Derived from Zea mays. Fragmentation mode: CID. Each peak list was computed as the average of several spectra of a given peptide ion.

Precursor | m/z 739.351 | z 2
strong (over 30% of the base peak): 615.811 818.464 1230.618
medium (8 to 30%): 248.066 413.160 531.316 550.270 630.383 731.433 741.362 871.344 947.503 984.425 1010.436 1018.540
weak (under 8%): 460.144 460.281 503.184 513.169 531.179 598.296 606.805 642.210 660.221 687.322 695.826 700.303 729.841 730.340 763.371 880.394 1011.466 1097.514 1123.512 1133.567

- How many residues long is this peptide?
  It has 14 residues.

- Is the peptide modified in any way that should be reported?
  Yes (carbamidomethylation on C2).

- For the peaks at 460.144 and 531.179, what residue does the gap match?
  The gap amounts to 71.035; the matching residue is alanine (A) at residue mass 71.037.

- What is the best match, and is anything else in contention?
  SC[Carbamidomethyl]PDAESTVASVVR - high

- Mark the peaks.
  248.066 b2, 413.160 internal PDAE, 460.144 b4, 460.281 y4, 503.184 a5, 513.169 b5-H2O, 531.179 b5, 531.316 y5, 606.805 y12-H2O++, 615.811 y12++, 630.383 y6, 642.210 b6-H2O, 660.221 b6, 695.826 y13++, 730.340 prec-H2O++, 731.433 y7, 818.464 y8, 947.503 y9, 1018.540 y10, 1133.567 y11, 1230.618 y12

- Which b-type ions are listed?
  b2, b4, b5 and b6.

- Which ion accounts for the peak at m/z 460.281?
  Ion y4 is the peak at m/z 460.281: the last 4 residues (SVVR), charge 1+.